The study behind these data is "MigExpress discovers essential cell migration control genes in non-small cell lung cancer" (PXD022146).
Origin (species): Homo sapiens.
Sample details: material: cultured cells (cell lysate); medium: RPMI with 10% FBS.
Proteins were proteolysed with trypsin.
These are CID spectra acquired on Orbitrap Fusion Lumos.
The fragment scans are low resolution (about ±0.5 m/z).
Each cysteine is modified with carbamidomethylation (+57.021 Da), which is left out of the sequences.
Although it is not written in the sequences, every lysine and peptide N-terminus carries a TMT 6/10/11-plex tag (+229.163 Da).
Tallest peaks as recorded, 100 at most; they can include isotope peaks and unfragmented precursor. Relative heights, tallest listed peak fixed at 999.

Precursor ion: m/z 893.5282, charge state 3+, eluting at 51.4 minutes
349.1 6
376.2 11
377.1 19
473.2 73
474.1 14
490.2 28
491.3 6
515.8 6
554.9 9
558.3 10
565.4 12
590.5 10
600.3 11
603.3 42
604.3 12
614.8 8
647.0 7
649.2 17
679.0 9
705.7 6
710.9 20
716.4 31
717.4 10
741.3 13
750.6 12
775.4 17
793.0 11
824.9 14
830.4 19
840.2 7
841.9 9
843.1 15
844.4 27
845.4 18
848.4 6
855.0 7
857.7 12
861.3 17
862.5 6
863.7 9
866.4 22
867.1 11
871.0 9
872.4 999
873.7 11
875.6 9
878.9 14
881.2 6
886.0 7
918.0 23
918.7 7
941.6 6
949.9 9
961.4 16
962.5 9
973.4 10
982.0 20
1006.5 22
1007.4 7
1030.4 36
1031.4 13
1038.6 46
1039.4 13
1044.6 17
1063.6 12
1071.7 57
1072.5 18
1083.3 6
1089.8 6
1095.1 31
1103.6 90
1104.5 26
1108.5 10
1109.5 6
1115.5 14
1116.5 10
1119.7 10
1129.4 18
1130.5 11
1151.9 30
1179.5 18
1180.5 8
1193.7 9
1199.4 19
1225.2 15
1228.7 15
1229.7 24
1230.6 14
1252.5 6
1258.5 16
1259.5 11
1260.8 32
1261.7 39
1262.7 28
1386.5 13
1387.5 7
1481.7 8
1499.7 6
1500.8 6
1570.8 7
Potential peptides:
1) FLILQGEVEQIAM[+15.9949]MKPK [favoured, 70%]
2) FLILQGEVEQIAMM[+15.9949]KPK [outside chance, 25%]
Organism: Homo sapiens
Observed mass: 2677.563 Da
Annotation (best match): [(473.2, "y2"), (474.1, "y2 13C"), (490.2, "b2"), (491.3, "b2 13C"), (603.3, "b3"), (604.3, "b3 13C"), (716.4, "b4"), (717.4, "b4 13C"), (844.4, "b5"), (845.4, "b5 13C"), (918.0, "y12^2"), (1030.4, "b7"), (1031.4, "b7 13C"), (1038.6, "y14^2"), (1103.6, "b15^2")]